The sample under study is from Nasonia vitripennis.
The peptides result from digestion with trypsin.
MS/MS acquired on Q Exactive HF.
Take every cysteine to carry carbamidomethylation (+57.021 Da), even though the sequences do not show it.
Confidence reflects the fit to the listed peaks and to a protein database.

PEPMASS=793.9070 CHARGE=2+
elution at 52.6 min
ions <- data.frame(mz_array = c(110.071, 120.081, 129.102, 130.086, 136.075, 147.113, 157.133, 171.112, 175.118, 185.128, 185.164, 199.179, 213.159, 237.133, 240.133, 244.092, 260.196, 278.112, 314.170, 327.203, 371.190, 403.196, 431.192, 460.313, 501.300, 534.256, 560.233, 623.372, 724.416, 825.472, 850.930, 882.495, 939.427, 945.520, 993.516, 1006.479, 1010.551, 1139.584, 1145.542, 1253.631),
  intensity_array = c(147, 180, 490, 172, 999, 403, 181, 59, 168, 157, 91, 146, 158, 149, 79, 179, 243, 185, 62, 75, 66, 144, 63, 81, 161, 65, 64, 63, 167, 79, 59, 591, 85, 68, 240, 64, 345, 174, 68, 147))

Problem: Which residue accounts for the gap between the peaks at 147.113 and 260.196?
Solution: The observed gap, 113.083, agrees with the residue mass of leucine or isoleucine (L/I), 113.084.

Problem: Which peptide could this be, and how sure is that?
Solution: LGYNEQGTTYTVLK
Estimated confidence: 99%

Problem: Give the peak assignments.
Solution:
  129.102 y1-H2O
  130.086 y1-NH3
  136.075 imm(Y)
  147.113 y1
  171.112 b2
  185.164 internal-VL-CO
  213.159 internal-VL
  244.092 internal-NE
  260.196 y2
  278.112 internal-YN
  431.192 b4-NH3
  460.313 y4
  560.233 b5-NH3
  623.372 y5
  724.416 y6
  825.472 y7
  882.495 y8
  993.516 y9-NH3
  1010.551 y9
  1139.584 y10
  1253.631 y11

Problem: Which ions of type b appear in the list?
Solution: b2.

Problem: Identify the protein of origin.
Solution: Coatomer subunit gamma (A0A7M7PXV6), residues 692 to 705.